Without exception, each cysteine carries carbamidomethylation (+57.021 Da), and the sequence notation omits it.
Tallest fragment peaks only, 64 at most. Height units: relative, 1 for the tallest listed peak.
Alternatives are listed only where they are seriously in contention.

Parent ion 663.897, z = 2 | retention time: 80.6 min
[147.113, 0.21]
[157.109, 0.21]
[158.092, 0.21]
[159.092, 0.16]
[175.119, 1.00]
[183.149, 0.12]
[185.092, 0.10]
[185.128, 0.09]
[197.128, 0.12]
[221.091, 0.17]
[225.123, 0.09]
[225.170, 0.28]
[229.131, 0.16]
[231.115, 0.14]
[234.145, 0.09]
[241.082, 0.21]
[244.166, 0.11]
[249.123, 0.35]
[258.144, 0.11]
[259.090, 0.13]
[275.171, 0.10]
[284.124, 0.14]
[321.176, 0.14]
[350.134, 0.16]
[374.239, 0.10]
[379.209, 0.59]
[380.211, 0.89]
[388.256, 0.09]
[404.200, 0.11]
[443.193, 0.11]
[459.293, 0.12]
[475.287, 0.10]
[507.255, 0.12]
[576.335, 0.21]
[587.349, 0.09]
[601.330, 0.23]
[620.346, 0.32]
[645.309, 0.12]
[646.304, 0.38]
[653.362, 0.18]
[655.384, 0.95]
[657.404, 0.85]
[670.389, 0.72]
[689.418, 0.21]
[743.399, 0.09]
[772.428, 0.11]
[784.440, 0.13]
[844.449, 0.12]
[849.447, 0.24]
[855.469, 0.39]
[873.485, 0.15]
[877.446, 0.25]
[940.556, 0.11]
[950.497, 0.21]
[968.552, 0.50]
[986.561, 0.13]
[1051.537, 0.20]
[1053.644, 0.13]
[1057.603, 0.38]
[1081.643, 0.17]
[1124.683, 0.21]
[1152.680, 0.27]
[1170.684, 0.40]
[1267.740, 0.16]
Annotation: 157.109 (y1-H2O), 158.092 (y1-NH3), 175.119 (y1), 185.128 (internal IA), 229.131 (y2-NH3), 653.362 (b6-NH3), 655.384 (precursor-NH3++), 657.404 (y6), 670.389 (b6), 772.428 (y7), 784.440 (b7), 855.469 (b8), 873.485 (y8), 940.556 (a9), 968.552 (b9), 986.561 (y9), 1053.644 (a10), 1057.603 (y10), 1081.643 (b10), 1124.683 (a11), 1152.680 (b11), 1170.684 (y11)
Rank 1: RIALTDNALIAR
Confidence in the match: 99%
Close rivals: none found
Mods: none | Intensity explained: 48% | Cleavages seen: 11 of 11 | Source protein: Large ribosomal subunit protein uL30 (RPL7, P18124) | Protein positions: 166-177 | Species: Homo sapiens | Neutral mass: 1325.779 Da | Order not fixed by the main ion series: none

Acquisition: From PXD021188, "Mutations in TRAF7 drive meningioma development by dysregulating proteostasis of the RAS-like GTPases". Sample: Homo sapiens. Experimental condition: material: primary meningeal cells; extract: tryptic digest, total proteome. For digestion, trypsin was used. Spectra from Q Exactive HF.